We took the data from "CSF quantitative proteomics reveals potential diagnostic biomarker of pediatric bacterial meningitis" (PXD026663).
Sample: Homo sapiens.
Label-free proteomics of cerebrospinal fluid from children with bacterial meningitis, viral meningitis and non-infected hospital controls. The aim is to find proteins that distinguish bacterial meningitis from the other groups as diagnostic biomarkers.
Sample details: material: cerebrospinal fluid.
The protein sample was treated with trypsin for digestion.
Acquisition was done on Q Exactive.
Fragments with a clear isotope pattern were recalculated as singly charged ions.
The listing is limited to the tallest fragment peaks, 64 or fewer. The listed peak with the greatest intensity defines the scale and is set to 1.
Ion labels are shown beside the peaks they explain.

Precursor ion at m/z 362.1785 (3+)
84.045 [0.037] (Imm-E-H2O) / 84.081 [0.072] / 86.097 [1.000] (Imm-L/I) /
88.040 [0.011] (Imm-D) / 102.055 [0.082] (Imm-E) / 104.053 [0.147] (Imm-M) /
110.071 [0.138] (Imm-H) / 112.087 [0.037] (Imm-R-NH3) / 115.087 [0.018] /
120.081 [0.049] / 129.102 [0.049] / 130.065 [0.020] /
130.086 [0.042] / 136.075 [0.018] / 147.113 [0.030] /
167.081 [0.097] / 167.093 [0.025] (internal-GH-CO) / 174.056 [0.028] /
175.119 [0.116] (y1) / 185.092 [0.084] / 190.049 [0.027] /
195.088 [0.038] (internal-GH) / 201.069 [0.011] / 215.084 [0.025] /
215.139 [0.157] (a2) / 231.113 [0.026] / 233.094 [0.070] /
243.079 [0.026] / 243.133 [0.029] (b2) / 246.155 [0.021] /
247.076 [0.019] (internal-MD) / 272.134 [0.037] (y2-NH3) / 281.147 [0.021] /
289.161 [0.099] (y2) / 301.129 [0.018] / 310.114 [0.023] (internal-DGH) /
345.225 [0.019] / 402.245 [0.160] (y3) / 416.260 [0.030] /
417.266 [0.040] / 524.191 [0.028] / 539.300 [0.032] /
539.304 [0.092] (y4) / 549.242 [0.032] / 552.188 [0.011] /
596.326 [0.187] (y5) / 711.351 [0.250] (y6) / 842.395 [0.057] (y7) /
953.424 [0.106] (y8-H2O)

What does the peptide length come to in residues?
9 residues.

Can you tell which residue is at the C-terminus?
Arginine, R.

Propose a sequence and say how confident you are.
LEMDGHLNR [firm]

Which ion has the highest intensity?
mz=86.097; ion=Imm-L/I; description=the immonium ion of leucine or isoleucine

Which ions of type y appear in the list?
y1, y2, y3, y4, y5, y6 and y7.